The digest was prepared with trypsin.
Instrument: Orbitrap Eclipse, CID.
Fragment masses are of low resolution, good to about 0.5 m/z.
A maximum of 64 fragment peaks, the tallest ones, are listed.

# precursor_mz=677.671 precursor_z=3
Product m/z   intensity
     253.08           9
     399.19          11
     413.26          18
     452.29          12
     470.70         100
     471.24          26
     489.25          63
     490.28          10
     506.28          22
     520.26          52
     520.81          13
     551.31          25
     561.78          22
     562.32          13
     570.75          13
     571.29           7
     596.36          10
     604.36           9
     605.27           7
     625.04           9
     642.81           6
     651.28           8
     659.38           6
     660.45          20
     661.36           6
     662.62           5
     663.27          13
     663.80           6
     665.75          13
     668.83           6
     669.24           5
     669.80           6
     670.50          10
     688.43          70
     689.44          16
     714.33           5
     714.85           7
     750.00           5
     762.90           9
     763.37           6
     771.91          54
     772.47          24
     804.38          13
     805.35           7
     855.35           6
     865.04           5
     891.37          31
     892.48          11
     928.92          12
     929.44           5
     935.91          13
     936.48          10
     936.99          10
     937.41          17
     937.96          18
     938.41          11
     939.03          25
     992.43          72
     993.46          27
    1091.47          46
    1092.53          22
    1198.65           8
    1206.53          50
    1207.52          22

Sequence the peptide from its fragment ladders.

The precursor m/z of 677.671 at charge 3+ translates to a neutral mass of 2029.991 Da.

y series, C-terminal residue first, counted from water plus a proton (19.018):
y? 489.25: +470.23 = residues left unassigned
y? 604.36: +115.11 = D
y? 804.38: +200.02 = a gap that fits A + E, or L/I + S, or T + V (order open)
y? 891.37: +86.99 = S
y? 992.43: +101.06 = T
y? 1091.47: +99.04 = V
y? 1206.53: +115.06 = D
Step from the final y ion to the whole peptide (MH+): 824.47 = residues left unassigned

b series, read from the N-terminus, beginning at a proton (1.007):
b1 452.29: +451.28 = F with the terminal +304.21
b2 551.31: +99.02 = V
b3 688.43: +137.12 = H

From b 688.43, y 1206.53 and the neutral mass: 137.05 = H

Reading, N- to C-terminus: [TMTpro]-FVHHDVTS[gap 200.02]D[gap 470.23] (unresolved stretches are given as masses).

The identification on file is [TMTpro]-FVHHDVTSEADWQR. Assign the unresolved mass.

Gap 200.02 -> EA (200.080)
Gap 470.23 -> WQR (470.239)
The peptide's calculated mass is 2029.993 Da.

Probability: 99%
Fragment assignments: b4(2+) = 413.26 | b1 = 452.29 | b5(2+) = 470.70 | y3 = 489.25 | y3 M+1 = 490.28 | b6(2+) = 520.26 | b2 = 551.31 | b7-18(2+) = 561.78 | b7(2+) = 570.75 | y4 = 604.36 | a3 = 660.45 | y11-18(2+) = 663.27 | b9-18(2+) = 669.80 | b3 = 688.43 | b3 M+1 = 689.44 | b10(2+) = 714.85 | b11-18(2+) = 762.90 | b11(2+) = 771.91 | y6 = 804.38 | y6 M+1 = 805.35 | b12(2+) = 865.04 | y7 = 891.37 | y7 M+1 = 892.48 | b13(2+) = 928.92 | y8 = 992.43 | y8 M+1 = 993.46 | y9 = 1091.47 | y9 M+1 = 1092.53 | y10 = 1206.53 | y10 M+1 = 1207.52